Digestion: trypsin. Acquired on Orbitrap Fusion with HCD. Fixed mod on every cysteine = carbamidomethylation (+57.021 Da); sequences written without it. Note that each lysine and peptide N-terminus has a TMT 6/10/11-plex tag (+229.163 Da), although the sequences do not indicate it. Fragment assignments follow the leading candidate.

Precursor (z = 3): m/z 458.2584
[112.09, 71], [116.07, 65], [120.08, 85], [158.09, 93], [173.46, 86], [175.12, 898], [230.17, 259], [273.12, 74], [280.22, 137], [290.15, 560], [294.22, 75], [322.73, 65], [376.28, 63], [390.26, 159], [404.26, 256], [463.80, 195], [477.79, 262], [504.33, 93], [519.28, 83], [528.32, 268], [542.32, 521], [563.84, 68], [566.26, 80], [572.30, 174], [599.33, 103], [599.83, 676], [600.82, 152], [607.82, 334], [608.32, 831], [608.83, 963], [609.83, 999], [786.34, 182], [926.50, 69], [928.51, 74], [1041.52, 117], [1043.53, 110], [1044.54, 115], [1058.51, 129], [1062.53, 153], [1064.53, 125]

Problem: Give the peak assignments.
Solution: 112.09 R-NH3 immonium, 120.08 F immonium, 158.09 y1-NH3+, 175.12 y1+, 230.17 whole tag, 273.12 y2-NH3+, 290.15 y2+, 294.22 b1++, 322.73 b2++, 404.26 b3++, 477.79 b4++, 542.32 b5++, 566.26 y4+, 599.83 b6++, 786.34 y6+

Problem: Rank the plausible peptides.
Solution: KGYFEDR
P(correct): 0.99
Runners-up: nothing close